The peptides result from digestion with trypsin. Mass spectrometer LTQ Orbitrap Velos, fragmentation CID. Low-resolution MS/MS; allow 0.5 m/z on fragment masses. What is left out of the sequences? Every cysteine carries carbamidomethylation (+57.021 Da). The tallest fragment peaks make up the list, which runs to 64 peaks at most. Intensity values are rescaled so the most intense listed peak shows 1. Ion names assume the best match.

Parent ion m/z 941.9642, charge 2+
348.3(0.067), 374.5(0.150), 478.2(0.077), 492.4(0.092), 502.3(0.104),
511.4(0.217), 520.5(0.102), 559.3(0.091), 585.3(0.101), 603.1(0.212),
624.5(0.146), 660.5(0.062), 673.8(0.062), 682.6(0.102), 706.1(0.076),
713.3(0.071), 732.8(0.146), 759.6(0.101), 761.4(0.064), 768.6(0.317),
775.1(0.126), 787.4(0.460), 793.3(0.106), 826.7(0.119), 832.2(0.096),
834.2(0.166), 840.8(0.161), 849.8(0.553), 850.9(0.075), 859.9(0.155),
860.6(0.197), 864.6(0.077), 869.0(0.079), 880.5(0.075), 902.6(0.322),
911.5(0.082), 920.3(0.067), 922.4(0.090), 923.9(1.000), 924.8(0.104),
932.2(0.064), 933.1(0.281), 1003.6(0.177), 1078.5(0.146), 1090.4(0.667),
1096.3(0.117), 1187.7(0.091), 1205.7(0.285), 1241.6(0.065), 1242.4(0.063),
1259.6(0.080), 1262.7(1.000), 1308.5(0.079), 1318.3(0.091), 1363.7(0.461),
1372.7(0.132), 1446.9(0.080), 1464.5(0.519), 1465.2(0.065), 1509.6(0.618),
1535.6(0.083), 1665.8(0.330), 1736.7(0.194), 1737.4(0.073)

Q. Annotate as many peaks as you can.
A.
ion	m/z
y4	374.5
y5 +H	511.4
y6 +L	624.5
y7 +Y	787.4
y8 +D	902.6
y9 +T	1003.6
y10 +S	1090.4
y11 +D	1205.7
y12 +G	1262.7
y13 +T	1363.7
y13++	682.6
y14 +T	1464.5
y14++	732.8
y15 +A	1535.6
y15++	768.6
y16++ +Y	849.8
b3 +ALY	348.3
b5 +AT	520.5
b8 +TGD	793.3
b9 +S	880.5
b11 +TD	1096.3
b12 +Y	1259.6
b13 +L	1372.7
b14 +H	1509.6
b16 +GV	1665.8
b17 +A	1736.7
b17++	869.0
y11-H2O	1187.7
y14-H2O	1446.9
y15-H2O++	759.6
b7-H2O	660.5
b11-H2O	1078.5
b12-H2O	1241.6
a5	492.4
b5-H2O or y9++	502.3
prec-H2O++	933.1
b12-H2O M+1	1242.4

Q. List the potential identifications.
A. ALYATTGDSTDYLHGVAK
Certainty: confident, 99%

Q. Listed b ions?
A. b3, b5, b8, b9, b11, b12, b13, b14, b16 and b17.